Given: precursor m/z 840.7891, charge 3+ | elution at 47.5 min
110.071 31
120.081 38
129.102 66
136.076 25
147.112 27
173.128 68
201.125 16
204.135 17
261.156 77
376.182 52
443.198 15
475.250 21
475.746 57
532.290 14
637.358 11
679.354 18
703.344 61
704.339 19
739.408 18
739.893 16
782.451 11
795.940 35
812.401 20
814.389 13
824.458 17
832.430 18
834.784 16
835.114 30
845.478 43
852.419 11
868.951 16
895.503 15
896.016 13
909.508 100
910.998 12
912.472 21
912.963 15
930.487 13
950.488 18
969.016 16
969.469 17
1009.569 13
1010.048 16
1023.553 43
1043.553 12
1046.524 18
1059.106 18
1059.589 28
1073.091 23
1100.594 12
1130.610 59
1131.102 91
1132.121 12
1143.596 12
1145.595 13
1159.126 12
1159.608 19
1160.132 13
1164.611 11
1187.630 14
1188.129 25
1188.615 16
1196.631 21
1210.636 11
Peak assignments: 147.112 [y1], 204.135 [y2], 261.156 [y3], 376.182 [y4], 475.250 [y5], 703.344 [y7], 930.487 [y9], 1043.553 [y10], 1100.594 [y11], 679.354 [b5], 950.488 [b7], 475.746 [b7 2+], 532.290 [b8 2+], 637.358 [b10 2+], 739.408 [b12 2+], 795.940 [b13 2+], 845.478 [b14 2+], 909.508 [b15 2+], 1023.553 [b17 2+], 1073.091 [b18 2+], 1130.610 [b19 2+], 1159.126 [b20 2+], 1187.630 [b21 2+], 129.102 [y1-H2O], 814.389 [y8-NH3], 912.472 [y9-H2O], 1046.524 [b8-NH3], 1143.596 [b9-NH3], 834.784 [parent-H2O 3+], 835.114 [parent-NH3 3+], 443.198 [int(PMVD)], 120.081 [imm(F)], 1131.102 [b19 2+ M+1], 1188.129 [b21 2+ M+1]
Rank 1: FFRLDRDIPIFGLVQPMVDGGK (99%)
Chemical formula: C117H182N30O30S
Mass error: +3.8 ppm
Share of listed intensity explained: 67%

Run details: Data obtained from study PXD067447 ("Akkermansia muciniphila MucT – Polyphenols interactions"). Taxon: Akkermansia muciniphila ATCC BAA-835. Conditions of this sample: strain: MucT (ATCC BAA-835); material: cells; medium: basal medium; treatment: vehicle control; time: 21 h. Protein digestion was performed with trypsin. Recorded with HCD fragmentation (instrument: Orbitrap Exploris 480).